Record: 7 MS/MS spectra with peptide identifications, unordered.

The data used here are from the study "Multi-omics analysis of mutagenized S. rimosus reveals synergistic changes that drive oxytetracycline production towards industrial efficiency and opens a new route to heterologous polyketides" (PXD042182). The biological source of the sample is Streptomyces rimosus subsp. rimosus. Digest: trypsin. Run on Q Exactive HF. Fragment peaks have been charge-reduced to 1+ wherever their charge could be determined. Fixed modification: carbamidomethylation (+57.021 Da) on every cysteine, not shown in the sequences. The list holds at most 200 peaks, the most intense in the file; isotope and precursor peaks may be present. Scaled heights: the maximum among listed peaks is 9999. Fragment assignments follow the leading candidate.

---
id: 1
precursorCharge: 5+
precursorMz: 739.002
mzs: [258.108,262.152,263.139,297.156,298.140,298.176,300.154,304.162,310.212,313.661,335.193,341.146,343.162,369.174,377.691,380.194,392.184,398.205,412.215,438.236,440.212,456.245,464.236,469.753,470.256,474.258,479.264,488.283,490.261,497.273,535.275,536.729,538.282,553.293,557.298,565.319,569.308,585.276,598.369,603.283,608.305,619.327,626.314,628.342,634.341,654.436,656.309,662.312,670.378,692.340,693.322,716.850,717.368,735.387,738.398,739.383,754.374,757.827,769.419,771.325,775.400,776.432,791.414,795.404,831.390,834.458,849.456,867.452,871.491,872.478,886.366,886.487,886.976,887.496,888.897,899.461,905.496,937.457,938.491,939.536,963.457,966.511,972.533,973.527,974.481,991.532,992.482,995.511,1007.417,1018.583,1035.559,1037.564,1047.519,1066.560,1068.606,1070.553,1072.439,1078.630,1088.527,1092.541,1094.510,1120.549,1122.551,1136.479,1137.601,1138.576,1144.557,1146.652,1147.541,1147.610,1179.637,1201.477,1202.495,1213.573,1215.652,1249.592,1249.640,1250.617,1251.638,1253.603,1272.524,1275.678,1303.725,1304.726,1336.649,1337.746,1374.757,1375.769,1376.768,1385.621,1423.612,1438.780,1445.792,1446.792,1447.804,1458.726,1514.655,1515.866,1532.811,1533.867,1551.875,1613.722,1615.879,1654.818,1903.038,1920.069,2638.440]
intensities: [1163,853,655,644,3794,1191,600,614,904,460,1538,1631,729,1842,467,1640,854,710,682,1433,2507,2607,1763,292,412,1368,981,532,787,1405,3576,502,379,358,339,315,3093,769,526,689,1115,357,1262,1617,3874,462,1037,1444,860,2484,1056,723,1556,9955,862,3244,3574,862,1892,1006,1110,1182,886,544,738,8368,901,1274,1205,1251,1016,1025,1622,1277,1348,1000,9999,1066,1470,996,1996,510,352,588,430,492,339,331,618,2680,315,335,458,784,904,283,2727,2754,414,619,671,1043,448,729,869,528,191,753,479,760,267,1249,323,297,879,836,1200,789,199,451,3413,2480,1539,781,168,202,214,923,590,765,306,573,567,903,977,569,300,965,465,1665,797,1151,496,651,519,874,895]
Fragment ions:
m/z 335.193: y3
m/z 464.236: y4
m/z 535.275: y5
m/z 634.341: y6
m/z 735.387: y7
m/z 834.458: y8
m/z 905.496: y9
m/z 1018.583: y10
m/z 1146.652: y11
m/z 1275.678: y12
m/z 1374.757: y13
m/z 1532.811: y15
m/z 886.487: y18^2
m/z 1070.553: y22^2
m/z 474.258: b5
m/z 670.378: b7
m/z 1551.875: b16
m/z 776.432: b16^2
m/z 1920.069: b20
m/z 717.368: y7-H2O
m/z 887.496: y9-H2O
m/z 565.319: y11-NH3^2
m/z 298.176: b3-H2O
m/z 456.245: b5-H2O
m/z 553.293: b6-H2O
m/z 1533.867: b16-H2O
m/z 1903.038: b20-NH3
m/z 1035.559: b22-H2O^2
m/z 297.156: internal PAAG
m/z 298.140: internal APE
m/z 300.154: internal VAE
m/z 310.212: internal PVI
m/z 398.205: internal PAAGT
m/z 497.273: internal PAAGTV
Assignment: ITTGTPVITVKPNSAAPEAAPAAGTVEQLAVTVAETSK, 0.90
Cleavages seen: 16 of 37
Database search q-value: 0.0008
Source protein: Acryloyl-CoA reductase electron transfer subunit beta (acrA, A0ABY3ZAH2)
Measured neutral mass: 3689.974 Da

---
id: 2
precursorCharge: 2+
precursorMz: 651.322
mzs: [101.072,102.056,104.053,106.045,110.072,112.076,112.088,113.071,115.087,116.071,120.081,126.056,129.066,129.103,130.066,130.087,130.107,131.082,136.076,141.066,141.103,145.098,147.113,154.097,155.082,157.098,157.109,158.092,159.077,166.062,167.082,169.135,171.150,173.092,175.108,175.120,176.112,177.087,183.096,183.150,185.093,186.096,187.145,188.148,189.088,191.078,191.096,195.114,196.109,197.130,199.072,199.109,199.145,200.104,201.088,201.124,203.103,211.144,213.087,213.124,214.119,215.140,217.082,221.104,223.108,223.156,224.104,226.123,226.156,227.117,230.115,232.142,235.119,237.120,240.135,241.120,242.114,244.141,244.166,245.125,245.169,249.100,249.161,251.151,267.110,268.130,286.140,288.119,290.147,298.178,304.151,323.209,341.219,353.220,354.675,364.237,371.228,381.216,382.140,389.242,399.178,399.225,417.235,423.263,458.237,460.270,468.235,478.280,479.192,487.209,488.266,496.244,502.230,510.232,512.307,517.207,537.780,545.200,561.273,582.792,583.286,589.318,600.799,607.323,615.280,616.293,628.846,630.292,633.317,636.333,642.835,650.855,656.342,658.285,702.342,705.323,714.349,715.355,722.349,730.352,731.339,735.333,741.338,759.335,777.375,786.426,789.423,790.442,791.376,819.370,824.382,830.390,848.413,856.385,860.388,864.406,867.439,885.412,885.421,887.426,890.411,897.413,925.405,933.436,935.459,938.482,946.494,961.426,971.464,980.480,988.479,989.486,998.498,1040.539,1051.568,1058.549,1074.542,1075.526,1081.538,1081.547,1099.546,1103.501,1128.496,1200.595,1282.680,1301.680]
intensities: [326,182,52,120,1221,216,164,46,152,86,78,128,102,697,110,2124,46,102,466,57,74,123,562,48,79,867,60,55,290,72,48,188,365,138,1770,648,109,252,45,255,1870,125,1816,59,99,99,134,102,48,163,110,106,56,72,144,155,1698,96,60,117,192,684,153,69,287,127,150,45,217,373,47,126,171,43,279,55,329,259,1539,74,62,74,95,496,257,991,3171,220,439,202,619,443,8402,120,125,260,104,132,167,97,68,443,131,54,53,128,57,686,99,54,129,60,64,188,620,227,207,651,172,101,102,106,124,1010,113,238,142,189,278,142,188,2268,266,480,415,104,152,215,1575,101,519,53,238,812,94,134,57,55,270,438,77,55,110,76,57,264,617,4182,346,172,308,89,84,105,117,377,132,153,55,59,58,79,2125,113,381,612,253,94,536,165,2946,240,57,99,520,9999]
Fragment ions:
m/z 147.113: y1
m/z 244.166: y2
m/z 341.219: y3
m/z 478.280: y4
m/z 607.323: y5
m/z 722.349: y6
m/z 885.412: y7
m/z 998.498: y8
m/z 1099.546: y9
m/z 1200.595: y10
m/z 600.799: y10^2
m/z 203.103: b2
m/z 304.151: b3
m/z 417.235: b4
m/z 961.426: b8
m/z 129.103: y1-H2O
m/z 130.087: y1-NH3
m/z 226.156: y2-H2O
m/z 323.209: y3-H2O
m/z 460.270: y4-H2O
m/z 705.323: y6-NH3
m/z 980.480: y8-H2O
m/z 1081.538: y9-H2O
m/z 185.093: b2-H2O
m/z 286.140: b3-H2O
m/z 399.225: b4-H2O
m/z 175.108: a2
m/z 389.242: a4
m/z 933.436: a8
m/z 187.145: internal TL-CO
m/z 195.114: internal PP
m/z 197.130: internal TL-H2O
m/z 215.140: internal TL
m/z 235.119: internal HP
m/z 249.100: internal EH-H2O
m/z 267.110: internal EH
m/z 382.140: internal DEH
m/z 479.192: internal DEHP
m/z 545.200: internal YDEH
m/z 102.056: immonium E
m/z 110.072: immonium H
m/z 136.076: immonium Y
m/z 130.107: y1-H2O+i
m/z 176.112: a2+i
m/z 186.096: b2-H2O+i
m/z 188.148: internal TL-CO+i
m/z 245.169: y2+i
Assignment: TTTLYDEHPPK, 0.99
Cleavages seen: 10 of 10
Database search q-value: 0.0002
Source protein: D-inositol 3-phosphate glycosyltransferase (tagE1, A0ABY3Z5T1)
Measured neutral mass: 1300.629 Da

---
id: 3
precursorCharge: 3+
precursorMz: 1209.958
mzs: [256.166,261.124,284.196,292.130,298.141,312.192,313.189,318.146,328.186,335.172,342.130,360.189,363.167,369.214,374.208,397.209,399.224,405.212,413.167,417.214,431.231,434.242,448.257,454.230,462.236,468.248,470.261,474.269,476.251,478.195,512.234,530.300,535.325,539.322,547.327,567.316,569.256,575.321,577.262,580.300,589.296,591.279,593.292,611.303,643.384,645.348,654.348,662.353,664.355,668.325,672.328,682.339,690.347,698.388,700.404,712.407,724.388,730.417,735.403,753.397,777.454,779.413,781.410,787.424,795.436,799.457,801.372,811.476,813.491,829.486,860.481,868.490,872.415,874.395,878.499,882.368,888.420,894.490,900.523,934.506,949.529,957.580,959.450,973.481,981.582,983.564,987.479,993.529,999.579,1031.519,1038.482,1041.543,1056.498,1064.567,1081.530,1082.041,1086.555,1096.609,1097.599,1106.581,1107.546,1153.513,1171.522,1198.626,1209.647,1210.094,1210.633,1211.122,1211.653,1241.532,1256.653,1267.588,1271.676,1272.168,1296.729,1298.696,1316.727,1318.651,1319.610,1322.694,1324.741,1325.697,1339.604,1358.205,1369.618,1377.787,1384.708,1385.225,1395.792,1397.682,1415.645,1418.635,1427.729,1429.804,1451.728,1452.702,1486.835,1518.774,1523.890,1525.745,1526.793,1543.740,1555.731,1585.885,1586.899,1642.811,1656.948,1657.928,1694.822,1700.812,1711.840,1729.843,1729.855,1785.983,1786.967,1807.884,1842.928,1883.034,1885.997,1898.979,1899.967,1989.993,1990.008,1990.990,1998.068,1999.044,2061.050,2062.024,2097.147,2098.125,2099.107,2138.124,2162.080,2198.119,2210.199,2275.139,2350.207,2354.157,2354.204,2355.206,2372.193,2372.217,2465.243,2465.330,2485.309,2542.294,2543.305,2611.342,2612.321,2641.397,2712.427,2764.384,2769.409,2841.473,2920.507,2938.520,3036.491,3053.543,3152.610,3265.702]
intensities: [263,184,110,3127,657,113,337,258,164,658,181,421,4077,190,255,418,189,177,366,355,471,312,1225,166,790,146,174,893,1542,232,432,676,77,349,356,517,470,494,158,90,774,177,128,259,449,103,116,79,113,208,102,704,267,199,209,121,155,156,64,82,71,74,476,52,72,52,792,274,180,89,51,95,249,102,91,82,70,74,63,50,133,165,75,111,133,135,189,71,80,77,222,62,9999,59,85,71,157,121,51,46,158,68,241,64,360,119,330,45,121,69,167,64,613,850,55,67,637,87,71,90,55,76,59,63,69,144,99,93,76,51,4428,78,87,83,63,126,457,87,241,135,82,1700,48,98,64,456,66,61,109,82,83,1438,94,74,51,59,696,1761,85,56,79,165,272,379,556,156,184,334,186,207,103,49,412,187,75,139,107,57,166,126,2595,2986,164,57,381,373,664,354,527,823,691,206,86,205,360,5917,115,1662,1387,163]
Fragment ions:
m/z 474.269: y4
m/z 589.296: y5
m/z 801.372: y7
m/z 872.415: y8
m/z 959.450: y9
m/z 1056.498: y10
m/z 1171.522: y11
m/z 1415.645: y13
m/z 1543.740: y14
m/z 1642.811: y15
m/z 1729.843: y16
m/z 1842.928: y17
m/z 1989.993: y18
m/z 2061.050: y19
m/z 2162.080: y20
m/z 2372.217: y22
m/z 2485.309: y23
m/z 1271.676: y24^2
m/z 2641.397: y25
m/z 2712.427: y26
m/z 2841.473: y27
m/z 2938.520: y28
m/z 3053.543: y29
m/z 3152.610: y30
m/z 3265.702: y31
m/z 292.130: b3
m/z 363.167: b4
m/z 476.251: b5
m/z 575.321: b6
m/z 690.347: b7
m/z 987.479: b10
m/z 1086.555: b11
m/z 1256.653: b13
m/z 1038.482: y10-H2O
m/z 1153.513: y11-H2O
m/z 577.262: y11-H2O^2
m/z 1711.840: y16-H2O
m/z 2354.204: y22-H2O
m/z 2920.507: y28-H2O
m/z 1518.774: y29-NH3^2
m/z 335.172: a4
m/z 448.257: a5
m/z 547.327: a6
m/z 662.353: a7
m/z 256.166: internal AAI
m/z 284.196: internal AIV
m/z 298.141: internal PEA
m/z 312.192: internal PLT
m/z 328.186: internal IVD
m/z 342.130: internal DPE
m/z 397.209: internal PEAV
m/z 399.224: internal AIVD
m/z 413.167: internal DPEA
m/z 454.230: internal PEAVG
m/z 512.234: internal PDDIA
m/z 530.300: internal PLTAF
m/z 567.316: internal PEAVGL
m/z 643.384: internal PLTAFI
m/z 1272.168: y24^2+i
m/z 1990.990: y18+i
m/z 2355.206: y22-H2O+i
Assignment: GYAAIVDPEAVGLPLTAFISVKPFDPSAPDDIADR, 0.99
Cleavages seen: 26 of 34
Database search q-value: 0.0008
Source protein: Leucine-responsive regulatory protein (lrp1, A0ABY3YSM9)
Measured neutral mass: 3626.852 Da

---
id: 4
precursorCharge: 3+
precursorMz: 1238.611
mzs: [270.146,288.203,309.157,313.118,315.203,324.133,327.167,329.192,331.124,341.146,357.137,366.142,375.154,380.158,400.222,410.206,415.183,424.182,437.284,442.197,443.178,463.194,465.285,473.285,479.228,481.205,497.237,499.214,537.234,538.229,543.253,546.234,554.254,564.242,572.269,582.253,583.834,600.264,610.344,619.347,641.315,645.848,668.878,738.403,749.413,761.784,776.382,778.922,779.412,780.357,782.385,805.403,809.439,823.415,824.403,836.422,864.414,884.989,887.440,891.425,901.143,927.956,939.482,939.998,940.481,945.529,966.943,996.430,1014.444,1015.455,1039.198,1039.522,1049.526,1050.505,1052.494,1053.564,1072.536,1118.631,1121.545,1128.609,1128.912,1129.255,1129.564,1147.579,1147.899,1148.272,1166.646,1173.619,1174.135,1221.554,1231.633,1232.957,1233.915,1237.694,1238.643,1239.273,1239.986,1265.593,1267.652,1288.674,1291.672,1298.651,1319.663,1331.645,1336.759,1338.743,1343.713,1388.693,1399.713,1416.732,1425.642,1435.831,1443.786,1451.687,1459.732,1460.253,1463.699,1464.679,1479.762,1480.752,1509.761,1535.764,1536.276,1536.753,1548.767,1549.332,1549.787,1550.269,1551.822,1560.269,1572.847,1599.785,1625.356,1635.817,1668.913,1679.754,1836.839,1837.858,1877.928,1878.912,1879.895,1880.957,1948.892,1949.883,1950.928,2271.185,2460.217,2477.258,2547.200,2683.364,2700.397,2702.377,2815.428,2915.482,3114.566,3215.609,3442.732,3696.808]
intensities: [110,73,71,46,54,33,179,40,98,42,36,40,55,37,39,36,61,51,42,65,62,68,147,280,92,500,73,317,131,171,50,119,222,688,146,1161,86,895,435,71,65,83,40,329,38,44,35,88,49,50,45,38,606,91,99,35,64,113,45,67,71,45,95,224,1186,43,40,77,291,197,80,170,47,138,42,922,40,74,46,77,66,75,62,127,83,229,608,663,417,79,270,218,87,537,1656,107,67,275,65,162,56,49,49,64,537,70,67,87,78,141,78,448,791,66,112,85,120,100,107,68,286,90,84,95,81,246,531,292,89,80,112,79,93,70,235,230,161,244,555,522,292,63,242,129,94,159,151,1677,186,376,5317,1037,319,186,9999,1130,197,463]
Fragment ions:
m/z 288.203: y2
m/z 473.285: y4
m/z 610.344: y5
m/z 738.403: y6
m/z 809.439: y7
m/z 940.481: y8
m/z 1053.564: y9
m/z 1166.646: y10
m/z 583.834: y10^2
m/z 619.347: y11^2
m/z 1336.759: y12
m/z 668.878: y12^2
m/z 1435.831: y13
m/z 1173.619: y21^2
m/z 2700.397: y25
m/z 2815.428: y26
m/z 3114.566: y29
m/z 3215.609: y30
m/z 1147.579: y33^3
m/z 331.124: b4
m/z 499.214: b6
m/z 600.264: b7
m/z 1014.444: b11
m/z 1836.839: b19
m/z 2683.364: y25-NH3
m/z 1399.713: y26-NH3^2
m/z 1599.785: y30-NH3^2
m/z 313.118: b4-H2O
m/z 481.205: b6-H2O
m/z 582.253: b7-H2O
m/z 780.357: b9-H2O
m/z 996.430: b11-H2O
m/z 1265.593: b26-H2O^2
m/z 572.269: a7
m/z 270.146: internal PAT
m/z 327.167: internal GPAT
m/z 341.146: internal DGPA
m/z 410.206: internal NPTP
m/z 415.183: internal PTTD
m/z 443.178: internal PETD
m/z 641.315: internal PETDVV
m/z 1015.455: b11+i
m/z 1837.858: b19+i
Assignment: TGDGPATPTTDPAADRNPTPETDVVALLMAQHGQIR, 0.90
Cleavages seen: 19 of 35
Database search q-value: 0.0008
Source protein: Hemerythrin HHE cation binding domain protein (SRIMR7_27820, A0ABY3ZBY9)
Measured neutral mass: 3712.811 Da

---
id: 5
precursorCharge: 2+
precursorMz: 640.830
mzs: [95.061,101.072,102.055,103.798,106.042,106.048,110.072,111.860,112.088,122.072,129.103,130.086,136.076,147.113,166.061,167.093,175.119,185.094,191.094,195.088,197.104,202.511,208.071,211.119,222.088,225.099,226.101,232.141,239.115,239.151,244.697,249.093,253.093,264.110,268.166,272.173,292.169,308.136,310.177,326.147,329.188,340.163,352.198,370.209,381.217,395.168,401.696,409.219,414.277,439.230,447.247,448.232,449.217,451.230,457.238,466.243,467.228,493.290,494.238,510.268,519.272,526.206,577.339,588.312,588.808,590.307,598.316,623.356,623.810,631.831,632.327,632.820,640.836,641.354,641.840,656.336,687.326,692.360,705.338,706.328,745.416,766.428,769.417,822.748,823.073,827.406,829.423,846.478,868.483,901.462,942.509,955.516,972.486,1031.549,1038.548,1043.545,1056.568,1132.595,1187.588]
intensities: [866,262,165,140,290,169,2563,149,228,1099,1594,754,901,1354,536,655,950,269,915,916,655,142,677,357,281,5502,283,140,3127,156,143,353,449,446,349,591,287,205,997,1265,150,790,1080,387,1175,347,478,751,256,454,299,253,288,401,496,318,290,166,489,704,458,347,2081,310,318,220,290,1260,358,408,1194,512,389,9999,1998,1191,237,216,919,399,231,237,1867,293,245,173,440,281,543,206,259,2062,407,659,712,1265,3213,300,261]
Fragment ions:
m/z 175.119: y1
m/z 448.232: y3
m/z 519.272: y4
m/z 656.336: y5
m/z 769.417: y6
m/z 868.483: y7
m/z 955.516: y8
m/z 1056.568: y9
m/z 225.099: b2
m/z 326.147: b3
m/z 1038.548: y9-H2O
m/z 588.312: y10-H2O^2
m/z 588.808: y10-NH3^2
m/z 308.136: b3-H2O
m/z 395.168: b4-H2O
m/z 494.238: b5-H2O
m/z 197.104: a2
m/z 631.831: p-H2O^2
m/z 640.836: p^2
m/z 110.072: immonium H
m/z 112.088: immonium R-NH3
m/z 226.101: b2+i
Assignment: SHTSVLHACLR, 0.99
Cleavages seen: 8 of 10
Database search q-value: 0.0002
Source protein: type I site-specific deoxyribonuclease (SRIMR7_20905, A0ABY3Z3S4)
Measured neutral mass: 1279.645 Da

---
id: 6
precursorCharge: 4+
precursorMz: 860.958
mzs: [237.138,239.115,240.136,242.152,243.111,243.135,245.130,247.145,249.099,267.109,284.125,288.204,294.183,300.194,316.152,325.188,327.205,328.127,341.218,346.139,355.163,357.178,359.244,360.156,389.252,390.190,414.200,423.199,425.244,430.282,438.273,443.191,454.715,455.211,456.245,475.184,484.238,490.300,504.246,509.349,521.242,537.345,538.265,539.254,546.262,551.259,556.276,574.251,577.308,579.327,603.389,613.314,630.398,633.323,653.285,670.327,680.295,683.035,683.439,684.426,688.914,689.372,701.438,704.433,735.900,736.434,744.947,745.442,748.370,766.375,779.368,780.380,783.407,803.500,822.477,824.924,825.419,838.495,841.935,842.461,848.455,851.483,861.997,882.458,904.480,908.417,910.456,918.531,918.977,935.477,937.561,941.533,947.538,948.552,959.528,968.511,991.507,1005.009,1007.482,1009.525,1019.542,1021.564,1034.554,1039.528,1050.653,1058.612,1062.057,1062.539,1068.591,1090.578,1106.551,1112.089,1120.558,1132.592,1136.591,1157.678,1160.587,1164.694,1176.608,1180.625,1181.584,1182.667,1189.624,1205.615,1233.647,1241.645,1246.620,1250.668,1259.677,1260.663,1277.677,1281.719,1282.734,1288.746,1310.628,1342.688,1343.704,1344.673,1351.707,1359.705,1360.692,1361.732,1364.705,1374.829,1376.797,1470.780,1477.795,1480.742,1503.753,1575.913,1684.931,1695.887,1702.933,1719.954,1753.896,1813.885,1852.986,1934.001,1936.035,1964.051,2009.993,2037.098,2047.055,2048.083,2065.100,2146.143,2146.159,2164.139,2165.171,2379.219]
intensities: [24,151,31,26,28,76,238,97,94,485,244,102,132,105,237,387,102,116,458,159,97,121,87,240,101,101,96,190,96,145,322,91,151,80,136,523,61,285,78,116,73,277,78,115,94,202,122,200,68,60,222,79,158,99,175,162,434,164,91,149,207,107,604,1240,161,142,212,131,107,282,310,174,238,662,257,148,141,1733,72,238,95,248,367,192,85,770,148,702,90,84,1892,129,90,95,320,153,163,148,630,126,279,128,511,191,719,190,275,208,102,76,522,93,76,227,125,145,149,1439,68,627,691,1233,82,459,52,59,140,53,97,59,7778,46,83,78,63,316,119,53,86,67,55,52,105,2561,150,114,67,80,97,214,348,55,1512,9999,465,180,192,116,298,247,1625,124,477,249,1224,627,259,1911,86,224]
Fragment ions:
m/z 389.252: y3
m/z 490.300: y4
m/z 603.389: y5
m/z 704.433: y6
m/z 803.500: y7
m/z 918.531: y8
m/z 1180.625: y10
m/z 1277.677: y11
m/z 1477.795: y13
m/z 267.109: b2
m/z 423.199: b4
m/z 551.259: b5
m/z 680.295: b6
m/z 779.368: b7
m/z 390.190: b7^2
m/z 908.417: b8
m/z 454.715: b8^2
m/z 1007.482: b9
m/z 504.246: b9^2
m/z 1106.551: b10
m/z 1205.615: b11
m/z 1342.688: b12
m/z 1470.780: b13
m/z 735.900: b13^2
m/z 841.935: b15^2
m/z 1753.896: b16
m/z 1964.051: b18
m/z 2065.100: b19
m/z 2164.139: b20
m/z 237.138: y4-NH3^2
m/z 1259.677: y11-H2O
m/z 1260.663: y11-NH3
m/z 1359.705: y12-NH3
m/z 249.099: b2-H2O
m/z 2047.055: b19-H2O
m/z 2048.083: b19-NH3
m/z 2146.143: b20-H2O
m/z 239.115: a2
m/z 1936.035: a18
m/z 284.125: internal PDA
m/z 316.152: internal DVT
m/z 357.178: internal VQE
m/z 360.156: internal PFD
m/z 414.200: internal EGVQ
m/z 456.245: internal VQEV
m/z 475.184: internal PFDD
m/z 574.251: internal PFDDV
Assignment: HEGVQEVEVVVHKPDAPITVPFDDVTITITR, 0.99
Cleavages seen: 23 of 30
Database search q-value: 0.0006
Source protein: 7,8-dihydroneopterin aldolase (folB, A0ABY3Z1B2)
Measured neutral mass: 3439.803 Da

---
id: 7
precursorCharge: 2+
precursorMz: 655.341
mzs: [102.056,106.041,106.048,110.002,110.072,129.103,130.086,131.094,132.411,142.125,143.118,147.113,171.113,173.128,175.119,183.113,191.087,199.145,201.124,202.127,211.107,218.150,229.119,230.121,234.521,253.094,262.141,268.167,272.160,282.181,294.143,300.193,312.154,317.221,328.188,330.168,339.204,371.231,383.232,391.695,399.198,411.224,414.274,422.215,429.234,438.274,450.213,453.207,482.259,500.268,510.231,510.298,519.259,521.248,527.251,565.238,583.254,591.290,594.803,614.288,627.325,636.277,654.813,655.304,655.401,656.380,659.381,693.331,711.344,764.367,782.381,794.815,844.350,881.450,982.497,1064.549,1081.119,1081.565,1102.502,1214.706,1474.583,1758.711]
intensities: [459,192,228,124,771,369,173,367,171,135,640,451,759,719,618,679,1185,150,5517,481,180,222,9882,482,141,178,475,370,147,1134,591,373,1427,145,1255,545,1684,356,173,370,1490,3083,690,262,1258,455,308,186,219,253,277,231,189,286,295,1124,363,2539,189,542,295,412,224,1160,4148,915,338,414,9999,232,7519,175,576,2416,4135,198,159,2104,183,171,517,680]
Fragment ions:
m/z 147.113: y1
m/z 262.141: y2
m/z 399.198: y3
m/z 614.288: y5
m/z 711.344: y6
m/z 782.381: y7
m/z 391.695: y7^2
m/z 881.450: y8
m/z 982.497: y9
m/z 1081.565: y10
m/z 229.119: b2
m/z 328.188: b3
m/z 429.234: b4
m/z 129.103: y1-H2O
m/z 130.086: y1-NH3
m/z 510.231: y4-NH3
m/z 693.331: y6-H2O
m/z 764.367: y7-H2O
m/z 1064.549: y10-NH3
m/z 211.107: b2-H2O
m/z 411.224: b4-H2O
m/z 510.298: b5-H2O
m/z 201.124: a2
m/z 300.193: a3
m/z 143.118: internal VA-CO
m/z 171.113: internal VA
m/z 253.094: internal HD
m/z 268.167: internal VAP
m/z 272.160: internal TVA
m/z 312.154: internal EVT-H2O
m/z 330.168: internal EVT
m/z 371.231: internal VTVA
m/z 450.213: internal PSQH
m/z 565.238: internal PSQHD
m/z 102.056: immonium E
m/z 110.072: immonium H
m/z 202.127: a2+i
m/z 230.121: b2+i
Assignment: VEVTVAPSQHDK, 0.99
Cleavages seen: 9 of 11
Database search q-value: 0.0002
Source protein: Oxidoreductase (SRIMR7_22680, A0ABY3Z624)
Measured neutral mass: 1308.667 Da